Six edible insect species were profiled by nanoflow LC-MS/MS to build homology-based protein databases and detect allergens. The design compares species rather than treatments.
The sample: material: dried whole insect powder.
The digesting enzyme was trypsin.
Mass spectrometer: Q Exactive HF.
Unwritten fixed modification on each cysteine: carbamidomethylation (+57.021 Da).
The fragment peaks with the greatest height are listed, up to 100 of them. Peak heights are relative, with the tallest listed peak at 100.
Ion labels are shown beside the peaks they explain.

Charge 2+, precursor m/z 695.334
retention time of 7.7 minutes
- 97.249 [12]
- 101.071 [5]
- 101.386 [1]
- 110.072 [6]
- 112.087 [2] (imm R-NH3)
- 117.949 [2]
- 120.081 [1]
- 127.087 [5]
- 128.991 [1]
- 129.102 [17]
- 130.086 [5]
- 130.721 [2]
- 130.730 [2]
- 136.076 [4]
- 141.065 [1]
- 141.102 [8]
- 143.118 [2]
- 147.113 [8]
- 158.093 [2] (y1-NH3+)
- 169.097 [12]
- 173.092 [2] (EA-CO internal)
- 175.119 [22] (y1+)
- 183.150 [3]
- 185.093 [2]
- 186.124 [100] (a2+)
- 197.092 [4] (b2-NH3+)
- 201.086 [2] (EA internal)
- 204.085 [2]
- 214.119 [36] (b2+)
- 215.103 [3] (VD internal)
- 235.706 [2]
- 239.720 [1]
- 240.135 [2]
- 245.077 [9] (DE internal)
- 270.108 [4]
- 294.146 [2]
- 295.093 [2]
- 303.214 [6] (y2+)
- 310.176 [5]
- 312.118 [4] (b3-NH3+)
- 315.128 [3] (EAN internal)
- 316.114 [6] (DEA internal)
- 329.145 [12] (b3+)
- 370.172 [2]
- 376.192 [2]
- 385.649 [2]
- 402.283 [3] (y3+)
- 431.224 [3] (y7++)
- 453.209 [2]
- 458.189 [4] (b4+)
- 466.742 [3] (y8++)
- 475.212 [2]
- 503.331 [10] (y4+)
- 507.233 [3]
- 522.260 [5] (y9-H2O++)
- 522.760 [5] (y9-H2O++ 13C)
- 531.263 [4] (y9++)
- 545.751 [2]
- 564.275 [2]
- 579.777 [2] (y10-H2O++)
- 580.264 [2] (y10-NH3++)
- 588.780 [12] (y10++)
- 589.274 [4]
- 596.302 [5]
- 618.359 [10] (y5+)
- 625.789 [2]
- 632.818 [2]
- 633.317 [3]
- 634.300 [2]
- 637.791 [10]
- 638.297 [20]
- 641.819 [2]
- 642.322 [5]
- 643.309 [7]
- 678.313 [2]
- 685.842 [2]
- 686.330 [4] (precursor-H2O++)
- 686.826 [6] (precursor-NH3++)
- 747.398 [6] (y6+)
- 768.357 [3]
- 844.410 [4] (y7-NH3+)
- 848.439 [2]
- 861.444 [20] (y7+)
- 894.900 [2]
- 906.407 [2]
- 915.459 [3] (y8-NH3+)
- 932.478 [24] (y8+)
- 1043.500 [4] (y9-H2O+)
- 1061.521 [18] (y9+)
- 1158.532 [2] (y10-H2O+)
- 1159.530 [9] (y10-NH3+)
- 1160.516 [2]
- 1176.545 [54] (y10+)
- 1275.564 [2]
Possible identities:
#1 NVDEANEDTVKR | 99%
Mods: none
Elemental formula: C55H92N18O24
Calculated monoisotopic mass: 1388.6532 Da
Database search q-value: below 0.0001
Neutral mass: 1388.653 Da